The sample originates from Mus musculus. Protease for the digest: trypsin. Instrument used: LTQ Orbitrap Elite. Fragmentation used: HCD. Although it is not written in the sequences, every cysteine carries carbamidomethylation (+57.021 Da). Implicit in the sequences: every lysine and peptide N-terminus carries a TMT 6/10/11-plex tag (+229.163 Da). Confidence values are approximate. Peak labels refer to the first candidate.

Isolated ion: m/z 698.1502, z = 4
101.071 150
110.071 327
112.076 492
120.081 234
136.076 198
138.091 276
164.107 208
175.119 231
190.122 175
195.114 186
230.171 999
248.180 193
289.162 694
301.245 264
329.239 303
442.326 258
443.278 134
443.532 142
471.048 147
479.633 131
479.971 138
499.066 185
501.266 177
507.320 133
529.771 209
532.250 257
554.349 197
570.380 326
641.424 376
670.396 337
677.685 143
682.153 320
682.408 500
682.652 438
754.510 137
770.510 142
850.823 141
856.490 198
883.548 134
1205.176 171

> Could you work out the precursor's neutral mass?
Result 2788.572 Da; calc: (m/z − 1.00728) × 4.

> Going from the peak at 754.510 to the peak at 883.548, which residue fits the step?
That is a gap of 129.038, so it matches glutamate (E) (residue mass 129.043).

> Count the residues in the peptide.
19 amino acid residues.

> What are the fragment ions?
175.119	y1 +R
289.162	y3 +GG
532.250	y5 +QD
329.239	b1 +V
442.326	b2 +L
570.380	b3 +Q
641.424	b4 +A
754.510	b5 +L
883.548	b6 +E
301.245	a1
682.153	parent-CH4SO^4
101.071	Imm-Q
230.171	tag ion
682.408	parent-CH4SO^4 isotope

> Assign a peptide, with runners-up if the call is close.
VLQALEGLKM[Oxidation]VEKDQDGGR
Est. probability: 0.99

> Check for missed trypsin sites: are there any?
The enzyme failed to cut after K9 and K13, giving a count of 2.